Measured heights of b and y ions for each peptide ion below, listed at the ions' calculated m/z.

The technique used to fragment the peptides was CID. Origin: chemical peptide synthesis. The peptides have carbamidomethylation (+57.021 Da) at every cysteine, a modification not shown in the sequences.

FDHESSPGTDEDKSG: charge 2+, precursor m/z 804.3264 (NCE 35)
263.103: 0.005 [b2]
291.166: 0.063 [y3]
376.159: 0.001 [y7(2+)]
400.162: 0.128 [b3]
404.670: 0.001 [y8(2+)]
406.193: 0.061 [y4]
429.175: 0.001 [b8(2+)]
453.196: 0.002 [y9(2+)]
496.712: 0.001 [y10(2+)]
529.204: 0.221 [b4]
535.236: 0.101 [y5]
537.212: 0.008 [b10(2+)]
540.228: 0.001 [y11(2+)]
601.733: 0.003 [b11(2+)]
604.749: 0.002 [y12(2+)]
616.236: 0.181 [b5]
650.263: 0.098 [y6]
659.247: 0.016 [b12(2+)]
673.279: 1.000 [y13(2+)]
703.268: 0.456 [b6]
723.294: 0.149 [b13(2+)]
730.792: 0.089 [y14(2+)]
751.310: 0.037 [y7]
766.810: 0.270 [b14(2+)]
808.332: 0.011 [y8]
857.342: 0.033 [b8]
905.385: 0.836 [y9]
958.390: 0.080 [b9]
992.417: 0.243 [y10]
1073.417: 0.174 [b10]
1079.449: 0.468 [y11]
1202.460: 0.131 [b11]
1208.491: 0.210 [y12]
1317.487: 0.221 [b12]
1345.550: 0.013 [y13]
1445.582: 0.011 [b13]
1460.577: 0.001 [y14]

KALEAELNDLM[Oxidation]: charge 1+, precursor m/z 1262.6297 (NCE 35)
394.164: 0.002 [y3]
442.266: 0.014 [b4]
508.207: 0.009 [y4]
513.303: 0.031 [b5]
621.291: 0.020 [y5]
642.346: 0.096 [b6]
750.334: 0.024 [y6]
755.430: 0.197 [b7]
821.371: 0.041 [y7]
869.473: 0.141 [b8]
950.414: 0.035 [y8]
984.500: 0.650 [b9]
1063.498: 0.041 [y9]
1097.584: 1.000 [b10]
1134.535: 0.038 [y10]

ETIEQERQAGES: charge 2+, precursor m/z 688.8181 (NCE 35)
231.098: 0.006 [b2]
235.092: 0.017 [y2]
292.114: 0.039 [y3]
324.159: 0.001 [y6(2+)]
344.182: 0.010 [b3]
363.151: 0.036 [y4]
388.680: 0.003 [y7(2+)]
443.717: 0.009 [b7(2+)]
452.710: 0.004 [y8(2+)]
473.224: 0.045 [b4]
491.210: 0.054 [y5]
507.746: 0.012 [b8(2+)]
517.231: 0.020 [y9(2+)]
543.265: 0.103 [b9(2+)]
571.775: 0.074 [b10(2+)]
573.773: 0.081 [y10(2+)]
601.283: 0.038 [b5]
624.297: 0.025 [y11(2+)]
636.297: 1.000 [b11(2+)]
647.311: 0.154 [y6]
730.325: 0.045 [b6]
776.353: 0.114 [y7]
886.427: 0.099 [b7]
904.412: 0.121 [y8]
1014.485: 0.127 [b8]
1033.454: 0.107 [y9]
1085.522: 0.279 [b9]
1142.544: 0.104 [b10]
1146.539: 0.022 [y10]
1271.586: 0.001 [b11]

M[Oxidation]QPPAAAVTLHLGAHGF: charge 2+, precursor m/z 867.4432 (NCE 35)
276.101: 0.012 [b2]
360.167: 0.010 [y3]
373.154: 0.008 [b3]
426.230: 0.001 [y8(2+)]
431.204: 0.003 [y4]
470.207: 0.002 [b4]
476.754: 0.001 [y9(2+)]
488.225: 0.019 [y5]
526.288: 0.004 [y10(2+)]
541.244: 0.009 [b5]
567.292: 0.001 [b11(2+)]
597.325: 0.001 [y12(2+)]
601.309: 0.018 [y6]
612.281: 0.013 [b6]
623.834: 0.003 [b12(2+)]
632.844: 0.003 [y13(2+)]
652.345: 0.002 [b13(2+)]
681.370: 0.012 [y14(2+)]
683.318: 0.015 [b7]
687.864: 0.002 [b14(2+)]
729.896: 1.000 [y15(2+)]
738.368: 0.044 [y7]
756.393: 0.046 [b15(2+)]
782.387: 0.031 [b8]
784.904: 0.025 [b16(2+)]
793.926: 0.020 [y16(2+)]
851.452: 0.024 [y8]
883.434: 0.005 [b9]
952.500: 0.060 [y9]
996.518: 0.017 [b10]
1051.568: 0.046 [y10]
1122.605: 0.053 [y11]
1133.577: 0.016 [b11]
1193.643: 0.060 [y12]
1246.661: 0.024 [b12]
1264.680: 0.008 [y13]
1303.683: 0.007 [b13]
1361.732: 0.036 [y14]
1374.720: 0.018 [b14]
1458.785: 0.140 [y15]
1568.800: 0.001 [b16]
1586.844: 0.001 [y16]

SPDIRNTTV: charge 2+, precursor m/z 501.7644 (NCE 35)
185.092: 0.067 [b2]
219.134: 0.136 [y2]
285.156: 0.004 [b5(2+)]
300.119: 0.121 [b3]
320.182: 0.017 [y3]
342.177: 0.035 [b6(2+)]
352.208: 0.002 [y6(2+)]
392.701: 0.086 [b7(2+)]
409.722: 0.026 [y7(2+)]
413.203: 0.105 [b4]
434.225: 0.658 [y4]
443.225: 1.000 [b8(2+)]
458.248: 0.401 [y8(2+)]
569.304: 0.111 [b5]
590.326: 0.237 [y5]
683.347: 0.065 [b6]
703.410: 0.121 [y6]
784.395: 0.218 [b7]
818.437: 0.241 [y7]
885.442: 0.149 [b8]
915.489: 0.007 [y8]

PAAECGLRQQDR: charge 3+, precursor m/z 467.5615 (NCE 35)
169.097: 0.076 [b2]
175.119: 0.055 [y1]
240.134: 0.027 [b3]
273.635: 0.002 [y4(2+)]
290.146: 0.003 [y2]
351.686: 0.009 [y5(2+)]
369.177: 0.030 [b4]
408.228: 0.003 [y6(2+)]
418.204: 0.005 [y3]
428.211: 0.012 [b8(2+)]
436.738: 0.036 [y7(2+)]
492.240: 0.003 [b9(2+)]
516.754: 0.110 [y8(2+)]
529.208: 0.009 [b5]
546.263: 0.014 [y4]
556.269: 0.005 [b10(2+)]
581.275: 0.163 [y9(2+)]
586.229: 0.010 [b6]
613.783: 0.143 [b11(2+)]
616.794: 0.836 [y10(2+)]
652.312: 1.000 [y11(2+)]
699.313: 0.004 [b7]
702.364: 0.001 [y5]
815.448: 0.001 [y6]
855.414: 0.003 [b8]
983.473: 0.001 [b9]
1111.531: 0.001 [b10]

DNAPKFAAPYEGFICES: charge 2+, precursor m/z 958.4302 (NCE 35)
301.114: 0.006 [b3]
395.123: 0.118 [y3]
398.167: 0.001 [b4]
408.206: 0.001 [b8(2+)]
508.207: 0.059 [y4]
526.262: 0.015 [b5]
538.264: 0.001 [b10(2+)]
602.785: 0.009 [b11(2+)]
631.296: 0.004 [b12(2+)]
655.276: 0.039 [y5]
673.330: 0.042 [b6]
704.830: 0.042 [b13(2+)]
712.297: 0.096 [y6]
744.367: 0.200 [b7]
761.372: 0.054 [b14(2+)]
808.377: 0.634 [y14(2+)]
815.405: 0.683 [b8]
841.340: 0.170 [y7]
841.388: 0.170 [b15(2+)]
843.895: 0.230 [y15(2+)]
905.909: 0.428 [b16(2+)]
912.457: 0.030 [b9]
1004.403: 0.016 [y8]
1075.521: 0.077 [b10]
1101.456: 1.000 [y9]
1172.493: 0.242 [y10]
1204.563: 0.157 [b11]
1243.530: 0.057 [y11]
1261.585: 0.034 [b12]
1390.598: 0.047 [y12]
1408.653: 0.141 [b13]
1518.693: 0.005 [y13]
1521.737: 0.262 [b14]
1615.746: 0.031 [y14]
1681.768: 0.013 [b15]
1686.783: 0.001 [y15]